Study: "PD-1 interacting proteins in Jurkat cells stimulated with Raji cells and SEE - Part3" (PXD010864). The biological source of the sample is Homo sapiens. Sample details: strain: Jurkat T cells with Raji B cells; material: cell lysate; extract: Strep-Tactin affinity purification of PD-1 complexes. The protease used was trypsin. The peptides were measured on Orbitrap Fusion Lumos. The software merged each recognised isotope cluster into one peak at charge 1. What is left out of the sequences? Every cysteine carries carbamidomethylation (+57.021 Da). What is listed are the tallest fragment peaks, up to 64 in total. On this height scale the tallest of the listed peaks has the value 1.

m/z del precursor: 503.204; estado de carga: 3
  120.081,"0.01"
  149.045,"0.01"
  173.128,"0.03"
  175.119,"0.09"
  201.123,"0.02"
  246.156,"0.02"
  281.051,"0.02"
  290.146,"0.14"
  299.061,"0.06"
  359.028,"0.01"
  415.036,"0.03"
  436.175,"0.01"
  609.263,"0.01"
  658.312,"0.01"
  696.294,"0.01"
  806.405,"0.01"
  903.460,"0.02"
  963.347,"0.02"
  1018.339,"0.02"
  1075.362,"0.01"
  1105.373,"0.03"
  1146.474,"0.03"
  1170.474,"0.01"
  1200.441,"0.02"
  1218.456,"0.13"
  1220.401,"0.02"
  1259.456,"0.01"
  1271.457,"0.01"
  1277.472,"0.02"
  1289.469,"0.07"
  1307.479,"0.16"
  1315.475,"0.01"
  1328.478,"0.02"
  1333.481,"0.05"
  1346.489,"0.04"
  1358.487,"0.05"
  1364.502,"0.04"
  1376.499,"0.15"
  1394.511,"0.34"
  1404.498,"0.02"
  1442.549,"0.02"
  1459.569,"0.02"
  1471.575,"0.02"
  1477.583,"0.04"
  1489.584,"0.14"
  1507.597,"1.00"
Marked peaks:
| m/z | ion |
|---|---|
| 175.119 | y1 +R |
| 290.146 | y2 +D |
| 609.263 | y5 +FGD |
| 696.294 | y6 +S |
| 1307.479 | y12 |
| 1394.511 | y13 +S |
| 201.123 | b2 +LS |
| 1218.456 | b12 |
| 1333.481 | b13 +D |
| 1075.362 | y10-NH3 |
| 1289.469 | y12-H2O |
| 1376.499 | y13-H2O |
| 1200.441 | b12-H2O |
| 1315.475 | b13-H2O |
| 173.128 | a2 |
| 1507.597 | precursor |
| 120.081 | immonium F |
What it could be:
- LSSQEAASSFGDDR and a calcium ion in place of two protons (+37.947 Da), position not fixed by the fragments (prob. 0.40)
Observed mass: 1506.590 Da